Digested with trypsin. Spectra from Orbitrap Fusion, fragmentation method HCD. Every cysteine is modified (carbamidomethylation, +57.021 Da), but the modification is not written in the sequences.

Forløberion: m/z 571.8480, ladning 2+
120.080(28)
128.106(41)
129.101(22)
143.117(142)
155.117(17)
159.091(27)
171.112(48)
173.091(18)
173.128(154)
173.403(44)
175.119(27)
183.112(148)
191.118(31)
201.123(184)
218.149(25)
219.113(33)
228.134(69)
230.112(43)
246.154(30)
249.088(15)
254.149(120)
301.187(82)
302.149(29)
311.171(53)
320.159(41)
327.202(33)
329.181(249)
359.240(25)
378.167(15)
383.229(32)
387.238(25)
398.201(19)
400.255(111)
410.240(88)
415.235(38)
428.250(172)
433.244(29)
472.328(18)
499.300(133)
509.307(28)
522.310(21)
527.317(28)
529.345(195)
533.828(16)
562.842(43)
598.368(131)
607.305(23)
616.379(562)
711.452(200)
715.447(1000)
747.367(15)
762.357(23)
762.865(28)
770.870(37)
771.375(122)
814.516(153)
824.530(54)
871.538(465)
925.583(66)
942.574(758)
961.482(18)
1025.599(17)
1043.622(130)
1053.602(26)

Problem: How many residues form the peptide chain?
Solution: Its length is 12 residues.

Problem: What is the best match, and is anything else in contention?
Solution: VTAGVVSGLLAR, probability 99%

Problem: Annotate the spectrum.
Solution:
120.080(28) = ?
128.106(41) = ?
129.101(22) = ?
143.117(142) = int(GL-CO)
155.117(17) = ?
159.091(27) = ?
171.112(48) = int(GL)
173.091(18) = int(TA)
173.128(154) = a2
173.403(44) = ?
175.119(27) = y1
183.112(148) = b2-H2O
191.118(31) = ?
201.123(184) = b2
218.149(25) = ?
219.113(33) = ?
228.134(69) = int(AGV)
230.112(43) = int(TAG)
246.154(30) = y2
249.088(15) = ?
254.149(120) = b3-H2O
301.187(82) = a4
302.149(29) = ?
311.171(53) = b4-H2O
320.159(41) = ?
327.202(33) = int(AGVV)
329.181(249) = b4
359.240(25) = y3
378.167(15) = ?
383.229(32) = ?
387.238(25) = ?
398.201(19) = ?
400.255(111) = a5
410.240(88) = b5-H2O
415.235(38) = ?
428.250(172) = b5
433.244(29) = ?
472.328(18) = y4
499.300(133) = ?
509.307(28) = b6-H2O
522.310(21) = y11 2+
527.317(28) = b6
529.345(195) = y5
533.828(16) = ?
562.842(43) = precursor-H2O 2+
598.368(131) = y6-H2O
607.305(23) = ?
616.379(562) = y6
711.452(200) = ?
715.447(1000) = y7
747.367(15) = ?
762.357(23) = ?
762.865(28) = ?
770.870(37) = ?
771.375(122) = ?
814.516(153) = y8
824.530(54) = ?
871.538(465) = y9
925.583(66) = ?
942.574(758) = y10
961.482(18) = ?
1025.599(17) = y11-H2O
1043.622(130) = y11
1053.602(26) = ?